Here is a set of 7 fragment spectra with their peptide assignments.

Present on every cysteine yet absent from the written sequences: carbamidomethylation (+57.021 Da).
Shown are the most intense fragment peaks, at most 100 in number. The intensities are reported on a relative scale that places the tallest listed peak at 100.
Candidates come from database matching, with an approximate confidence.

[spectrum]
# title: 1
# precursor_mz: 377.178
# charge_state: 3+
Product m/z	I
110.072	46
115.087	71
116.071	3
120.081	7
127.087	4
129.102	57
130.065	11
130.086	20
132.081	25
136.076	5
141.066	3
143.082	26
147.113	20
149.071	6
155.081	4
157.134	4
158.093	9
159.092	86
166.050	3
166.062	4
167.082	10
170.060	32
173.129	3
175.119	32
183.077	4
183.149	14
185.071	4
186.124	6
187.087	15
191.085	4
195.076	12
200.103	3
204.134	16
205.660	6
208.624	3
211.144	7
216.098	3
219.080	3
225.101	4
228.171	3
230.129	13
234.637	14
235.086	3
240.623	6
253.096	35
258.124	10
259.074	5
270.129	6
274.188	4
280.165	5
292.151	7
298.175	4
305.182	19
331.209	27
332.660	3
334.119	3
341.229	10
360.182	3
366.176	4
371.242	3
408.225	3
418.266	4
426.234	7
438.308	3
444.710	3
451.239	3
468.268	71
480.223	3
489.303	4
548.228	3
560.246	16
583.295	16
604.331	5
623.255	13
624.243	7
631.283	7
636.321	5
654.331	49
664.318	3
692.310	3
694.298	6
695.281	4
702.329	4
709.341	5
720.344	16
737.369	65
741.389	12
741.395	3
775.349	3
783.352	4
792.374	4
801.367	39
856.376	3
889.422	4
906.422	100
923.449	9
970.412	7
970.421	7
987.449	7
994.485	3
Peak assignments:
* 175.12 = y1
* 274.19 = y2
* 331.21 = y3
* 468.27 = y4
* 234.64 = y4++
* 583.30 = y5
* 292.15 = y5++
* 654.33 = y6
* 801.37 = y7
* 987.45 = y8
* 143.08 = b2
* 158.09 = y1-NH3
* 451.24 = y4-NH3
* 636.32 = y6-H2O
* 737.37 = y7-CH4SO
* 783.35 = y7-H2O
* 923.45 = y8-CH4SO
* 970.42 = y8-NH3
* 994.49 = y9-CH4SO
* 115.09 = a2
* 110.07 = imm. H
* 159.09 = imm. W
Proposed peptides:
1. AAWM[+15.9949]ADHGVR (99%)
Explained intensity: 46%; Observed mass: 1128.512 Da

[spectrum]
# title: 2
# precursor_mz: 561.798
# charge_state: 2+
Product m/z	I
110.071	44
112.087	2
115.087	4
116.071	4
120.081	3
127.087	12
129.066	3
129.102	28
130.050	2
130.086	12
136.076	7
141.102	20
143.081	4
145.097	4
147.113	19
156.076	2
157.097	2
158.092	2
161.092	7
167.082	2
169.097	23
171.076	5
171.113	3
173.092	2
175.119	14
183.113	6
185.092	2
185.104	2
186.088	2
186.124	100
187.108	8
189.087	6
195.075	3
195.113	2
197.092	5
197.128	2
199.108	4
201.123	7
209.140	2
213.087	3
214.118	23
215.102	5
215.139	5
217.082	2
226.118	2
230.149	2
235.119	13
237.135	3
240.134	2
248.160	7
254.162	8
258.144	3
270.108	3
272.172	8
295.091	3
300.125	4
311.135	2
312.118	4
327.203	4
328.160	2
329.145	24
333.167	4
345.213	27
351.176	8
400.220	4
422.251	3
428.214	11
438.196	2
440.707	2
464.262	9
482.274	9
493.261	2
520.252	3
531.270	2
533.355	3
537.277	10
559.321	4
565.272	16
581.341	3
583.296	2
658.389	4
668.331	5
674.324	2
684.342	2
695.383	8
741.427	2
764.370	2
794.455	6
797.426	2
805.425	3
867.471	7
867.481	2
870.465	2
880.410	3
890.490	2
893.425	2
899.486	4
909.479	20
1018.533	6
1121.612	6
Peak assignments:
* 147.11 = y1
* 248.16 = y2
* 345.21 = y3
* 482.27 = y4
* 581.34 = y5
* 695.38 = y6
* 794.46 = y7
* 909.48 = y8
* 214.12 = b2
* 329.15 = b3
* 428.21 = b4
* 129.10 = y1-H2O
* 130.09 = y1-NH3
* 230.15 = y2-H2O
* 327.20 = y3-H2O
* 464.26 = y4-H2O
* 197.09 = b2-NH3
* 311.14 = b3-H2O
* 312.12 = b3-NH3
* 186.12 = a2
* 400.22 = a4
* 171.11 = PT-CO internal
* 187.11 = VD-CO internal
* 199.11 = PT internal
* 209.14 = VH-CO internal
* 215.10 = VD internal
* 235.12 = HP internal
* 237.14 = VH internal
* 351.18 = NVH internal
* 110.07 = imm. H
Proposed peptides:
1. NVDVNVHPTK (99%)
Explained intensity: 57%; Observed mass: 1121.581 Da

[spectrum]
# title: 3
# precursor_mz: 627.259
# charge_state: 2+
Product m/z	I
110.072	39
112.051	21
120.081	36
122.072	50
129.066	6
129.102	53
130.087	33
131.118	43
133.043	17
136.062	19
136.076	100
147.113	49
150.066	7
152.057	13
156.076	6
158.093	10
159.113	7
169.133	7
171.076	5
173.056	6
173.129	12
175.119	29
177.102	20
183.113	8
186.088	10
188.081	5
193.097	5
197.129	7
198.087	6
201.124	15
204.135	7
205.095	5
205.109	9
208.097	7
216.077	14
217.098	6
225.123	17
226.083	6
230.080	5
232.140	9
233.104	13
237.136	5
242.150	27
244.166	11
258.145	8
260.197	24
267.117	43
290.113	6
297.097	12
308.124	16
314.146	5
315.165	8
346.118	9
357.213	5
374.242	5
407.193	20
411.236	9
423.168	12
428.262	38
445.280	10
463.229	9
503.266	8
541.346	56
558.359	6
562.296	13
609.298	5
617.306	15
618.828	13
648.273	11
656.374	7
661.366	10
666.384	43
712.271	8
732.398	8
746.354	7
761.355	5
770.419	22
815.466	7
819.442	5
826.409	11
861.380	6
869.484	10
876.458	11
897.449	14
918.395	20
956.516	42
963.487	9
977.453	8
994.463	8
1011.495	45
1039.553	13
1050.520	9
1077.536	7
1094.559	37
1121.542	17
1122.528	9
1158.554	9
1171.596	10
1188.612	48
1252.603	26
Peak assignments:
* 147.11 = y1
* 503.27 = y4
* 617.31 = y6
* 746.35 = y7
* 861.38 = y8
* 918.40 = y9
* 173.06 = b2
* 129.10 = y1-H2O
* 130.09 = y1-NH3
* 258.15 = y2-NH3
* 308.12 = a3
* 136.08 = imm. Y
Proposed peptides:
1. DGYGDEGGPMQK (99%)
Explained intensity: 20%; Observed mass: 1252.503 Da

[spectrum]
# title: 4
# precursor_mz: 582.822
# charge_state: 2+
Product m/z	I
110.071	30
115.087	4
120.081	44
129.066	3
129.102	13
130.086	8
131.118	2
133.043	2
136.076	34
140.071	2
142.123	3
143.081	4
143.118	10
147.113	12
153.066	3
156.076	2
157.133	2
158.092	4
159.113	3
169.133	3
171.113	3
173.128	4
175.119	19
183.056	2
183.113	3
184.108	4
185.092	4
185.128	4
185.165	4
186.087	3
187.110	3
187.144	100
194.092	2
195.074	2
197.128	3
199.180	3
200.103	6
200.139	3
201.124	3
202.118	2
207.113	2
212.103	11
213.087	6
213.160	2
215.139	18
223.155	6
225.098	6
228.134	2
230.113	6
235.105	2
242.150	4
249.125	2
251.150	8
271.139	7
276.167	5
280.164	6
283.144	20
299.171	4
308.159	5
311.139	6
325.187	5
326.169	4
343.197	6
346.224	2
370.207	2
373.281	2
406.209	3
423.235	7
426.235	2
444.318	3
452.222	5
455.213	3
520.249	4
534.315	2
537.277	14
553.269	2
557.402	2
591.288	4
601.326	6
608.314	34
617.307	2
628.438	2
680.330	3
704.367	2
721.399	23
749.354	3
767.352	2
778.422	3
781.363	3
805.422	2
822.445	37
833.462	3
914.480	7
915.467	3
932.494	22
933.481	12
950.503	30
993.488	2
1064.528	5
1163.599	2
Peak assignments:
* 175.12 = y1
* 276.17 = y2
* 423.24 = y3
* 537.28 = y4
* 608.31 = y5
* 721.40 = y6
* 822.45 = y7
* 950.50 = y8
* 215.14 = b2
* 343.20 = b3
* 158.09 = y1-NH3
* 406.21 = y3-NH3
* 520.25 = y4-NH3
* 591.29 = y5-NH3
* 704.37 = y6-NH3
* 805.42 = y7-NH3
* 932.49 = y8-H2O
* 933.48 = y8-NH3
* 197.13 = b2-H2O
* 325.19 = b3-H2O
* 326.17 = b3-NH3
* 426.24 = b4-H2O
* 187.14 = a2
* 157.13 = LA-CO internal
* 185.13 = LA internal
* 186.09 = AN internal
* 202.12 = QT-CO internal
* 212.10 = QT-H2O internal
* 230.11 = QT internal
* 242.15 = LQ internal
* 249.13 = FT internal
* 299.17 = LAN internal
* 120.08 = imm. F
Proposed peptides:
1. TLQTLANFTR (99%)
Explained intensity: 57%; Observed mass: 1163.629 Da

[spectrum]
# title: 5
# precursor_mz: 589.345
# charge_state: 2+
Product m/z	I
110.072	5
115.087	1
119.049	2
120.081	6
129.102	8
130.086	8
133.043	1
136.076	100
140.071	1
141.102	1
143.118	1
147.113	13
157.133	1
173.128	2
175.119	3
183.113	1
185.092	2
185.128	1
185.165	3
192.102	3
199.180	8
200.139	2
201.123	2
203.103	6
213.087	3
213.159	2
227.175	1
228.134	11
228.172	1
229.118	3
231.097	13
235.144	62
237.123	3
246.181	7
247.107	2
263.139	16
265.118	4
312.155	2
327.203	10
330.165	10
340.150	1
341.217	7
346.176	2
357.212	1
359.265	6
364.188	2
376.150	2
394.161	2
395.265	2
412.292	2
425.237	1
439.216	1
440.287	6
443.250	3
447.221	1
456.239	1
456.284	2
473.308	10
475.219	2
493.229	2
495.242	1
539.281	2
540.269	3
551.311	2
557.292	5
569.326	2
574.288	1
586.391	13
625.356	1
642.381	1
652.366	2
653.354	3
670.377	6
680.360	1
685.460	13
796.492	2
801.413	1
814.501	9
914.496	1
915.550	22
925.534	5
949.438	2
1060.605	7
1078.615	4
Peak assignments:
* 147.11 = y1
* 246.18 = y2
* 359.27 = y3
* 473.31 = y4
* 586.39 = y5
* 685.46 = y6
* 814.50 = y7
* 915.55 = y8
* 1078.62 = y9
* 263.14 = b2
* 364.19 = b3
* 493.23 = b4
* 129.10 = y1-H2O
* 130.09 = y1-NH3
* 228.17 = y2-H2O
* 456.28 = y4-NH3
* 796.49 = y7-H2O
* 1060.61 = y9-H2O
* 346.18 = b3-H2O
* 475.22 = b4-H2O
* 574.29 = b5-H2O
* 801.41 = b7-H2O
* 914.50 = b8-H2O
* 235.14 = a2
* 185.17 = VL-CO internal
* 200.14 = LN-CO internal
* 201.12 = EV-CO internal
* 203.10 = TE-CO internal
* 213.09 = TE-H2O internal
* 213.16 = VL internal
* 228.13 = LN internal
* 229.12 = EV internal
* 231.10 = TE internal
* 237.12 = YT-CO internal
* 247.11 = YT-H2O internal
* 265.12 = YT internal
* 312.16 = TEV-H2O internal
* 327.20 = VLN internal
* 330.17 = TEV internal
* 341.22 = LNL internal
* 376.15 = YTE-H2O internal
* 394.16 = YTE internal
* 440.29 = VLNL internal
* 443.25 = TEVL internal
* 136.08 = imm. Y
Proposed peptides:
1. VYTEVLNLVK (99%)
Explained intensity: 82%; Observed mass: 1176.675 Da

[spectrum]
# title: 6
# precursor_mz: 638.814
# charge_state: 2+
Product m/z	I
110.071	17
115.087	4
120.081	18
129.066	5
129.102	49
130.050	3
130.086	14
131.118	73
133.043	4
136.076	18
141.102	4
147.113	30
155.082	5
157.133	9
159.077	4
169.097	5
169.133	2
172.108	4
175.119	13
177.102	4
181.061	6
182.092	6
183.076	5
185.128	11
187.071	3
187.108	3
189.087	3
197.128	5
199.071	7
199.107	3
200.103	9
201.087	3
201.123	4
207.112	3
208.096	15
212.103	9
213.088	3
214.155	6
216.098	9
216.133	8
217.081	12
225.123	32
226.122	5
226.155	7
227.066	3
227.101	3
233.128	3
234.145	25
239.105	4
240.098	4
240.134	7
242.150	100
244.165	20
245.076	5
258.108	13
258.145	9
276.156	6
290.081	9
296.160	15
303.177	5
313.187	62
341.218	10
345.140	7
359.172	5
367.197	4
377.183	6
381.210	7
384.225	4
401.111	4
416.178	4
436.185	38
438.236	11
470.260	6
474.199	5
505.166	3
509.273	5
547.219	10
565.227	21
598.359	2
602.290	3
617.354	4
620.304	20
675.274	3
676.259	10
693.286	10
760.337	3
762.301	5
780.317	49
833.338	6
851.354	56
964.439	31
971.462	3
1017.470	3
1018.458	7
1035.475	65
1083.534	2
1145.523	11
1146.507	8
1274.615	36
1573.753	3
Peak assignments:
* 147.11 = y1
* 276.16 = y2
* 436.19 = y3
* 565.23 = y4
* 693.29 = y5
* 780.32 = y6
* 851.35 = y7
* 964.44 = y8
* 1035.48 = y9
* 242.15 = b2
* 313.19 = b3
* 129.10 = y1-H2O
* 130.09 = y1-NH3
* 258.15 = y2-H2O
* 547.22 = y4-H2O
* 675.27 = y5-H2O
* 676.26 = y5-NH3
* 762.30 = y6-H2O
* 833.34 = y7-H2O
* 1017.47 = y9-H2O
* 1018.46 = y9-NH3
* 1145.52 = y10-H2O
* 1146.51 = y10-NH3
* 225.12 = b2-NH3
* 296.16 = b3-NH3
* 214.16 = a2
* 157.13 = AL-CO internal
* 159.08 = AS internal
* 172.11 = QA-CO internal
* 185.13 = AL internal
* 200.10 = QA internal
* 216.10 = SQ internal
* 240.10 = QE-H2O internal
* 258.11 = QE internal
* 290.08 = EC internal
* 345.14 = SQE internal
* 384.23 = QALA internal
* 416.18 = ASQE internal
* 133.04 = imm. C(cam)
Proposed peptides:
1. LQALASQECEK (99%)
Explained intensity: 60%; Observed mass: 1275.613 Da

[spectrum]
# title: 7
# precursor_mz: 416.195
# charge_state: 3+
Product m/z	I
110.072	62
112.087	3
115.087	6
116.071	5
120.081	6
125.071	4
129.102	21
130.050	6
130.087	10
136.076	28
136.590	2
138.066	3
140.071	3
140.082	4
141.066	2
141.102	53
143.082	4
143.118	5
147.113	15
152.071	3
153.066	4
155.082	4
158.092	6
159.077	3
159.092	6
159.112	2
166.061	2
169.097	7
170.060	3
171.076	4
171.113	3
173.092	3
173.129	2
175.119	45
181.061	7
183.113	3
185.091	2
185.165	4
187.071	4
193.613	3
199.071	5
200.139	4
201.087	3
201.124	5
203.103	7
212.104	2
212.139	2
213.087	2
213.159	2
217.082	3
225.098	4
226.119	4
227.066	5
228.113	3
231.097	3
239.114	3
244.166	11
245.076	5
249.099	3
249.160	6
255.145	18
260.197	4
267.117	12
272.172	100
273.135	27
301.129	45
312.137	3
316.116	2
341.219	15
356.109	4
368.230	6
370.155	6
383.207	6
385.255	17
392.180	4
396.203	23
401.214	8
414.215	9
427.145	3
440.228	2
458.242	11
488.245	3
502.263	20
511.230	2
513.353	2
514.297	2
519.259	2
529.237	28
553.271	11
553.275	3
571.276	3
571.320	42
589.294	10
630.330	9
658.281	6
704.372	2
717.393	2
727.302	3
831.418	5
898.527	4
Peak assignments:
* 175.12 = y1
* 272.17 = y2
* 136.59 = y2++
* 401.21 = y3
* 502.26 = y4
* 589.29 = y5
* 301.13 = b2
* 414.22 = b3
* 529.24 = b4
* 658.28 = b5
* 158.09 = y1-NH3
* 255.15 = y2-NH3
* 383.21 = y3-H2O
* 396.20 = b3-H2O
* 511.23 = b4-H2O
* 727.30 = b6-H2O
* 273.14 = a2
* 199.07 = ES-H2O internal
* 203.10 = TE-CO internal
* 213.09 = TE-H2O internal
* 217.08 = ES internal
* 227.07 = DE-H2O internal
* 231.10 = TE internal
* 245.08 = DE internal
* 392.18 = YLD internal
* 110.07 = imm. H
* 112.09 = imm. R-NH3
* 136.08 = imm. Y
Proposed peptides:
1. HYLDESTEPR (99%)
Explained intensity: 52%; Observed mass: 1245.563 Da

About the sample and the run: Species in the dataset: Spodoptera frugiperda and Trichoplusia ni. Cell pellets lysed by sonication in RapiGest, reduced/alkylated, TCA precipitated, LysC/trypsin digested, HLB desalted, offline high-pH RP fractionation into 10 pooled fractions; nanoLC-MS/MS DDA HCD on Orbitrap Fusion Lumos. The peptides result from digestion with trypsin. Processing: isotope clusters collapsed and converted to charge 1; other peaks left as measured.